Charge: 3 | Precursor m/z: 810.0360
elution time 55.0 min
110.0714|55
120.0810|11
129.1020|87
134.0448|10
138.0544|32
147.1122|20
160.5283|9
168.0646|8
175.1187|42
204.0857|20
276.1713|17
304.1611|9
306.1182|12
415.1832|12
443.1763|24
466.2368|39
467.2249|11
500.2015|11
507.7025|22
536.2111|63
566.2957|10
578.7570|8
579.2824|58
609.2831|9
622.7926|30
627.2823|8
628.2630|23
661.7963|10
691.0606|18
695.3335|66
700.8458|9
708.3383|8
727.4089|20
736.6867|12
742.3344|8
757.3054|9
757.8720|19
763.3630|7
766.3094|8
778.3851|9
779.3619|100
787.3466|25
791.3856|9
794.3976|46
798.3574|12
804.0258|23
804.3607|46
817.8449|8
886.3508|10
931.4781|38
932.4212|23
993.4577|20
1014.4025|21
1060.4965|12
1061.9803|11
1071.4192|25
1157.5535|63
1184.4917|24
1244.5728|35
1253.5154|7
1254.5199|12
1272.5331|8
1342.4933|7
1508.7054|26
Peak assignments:
175.12: y1
304.16: y2
467.22: y3
566.30: y4
695.33: y5
794.40: y6
931.48: y7
466.24: y7++
1060.50: y8
1157.55: y9
579.28: y9++
1244.57: y10
622.79: y10++
993.46: y17++
1061.98: y18++
306.12: b3
443.18: b4
500.20: b5
628.26: b6
757.31: b7
886.35: b8
1014.40: b9
507.70: b9++
1071.42: b10
536.21: b10++
1184.49: b11
817.84: b15++
763.36: y13-NH3++
1253.52: b12-H2O
1254.52: b12-NH3
415.18: a4
804.03: p-H2O+++
804.36: p-NH3+++
110.07: H immonium
ID: (-17.03)-QGHHGQEEQGLSPEHVEVYER
Estimated confidence: secure
PTMs: cyclisation to pyroglutamate on the N-terminus
Molecular formula: C103H150N32O37
Calculated mass: 2427.0840 Da
Intensity explained: 61%
Precursor neutral mass: 2427.086 Da
Residues the ladder does not order: Q1-H3

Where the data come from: The sample derives from Homo sapiens. Recorded for this sample: material: ejaculated spermatozoa. Fragmentation type: HCD.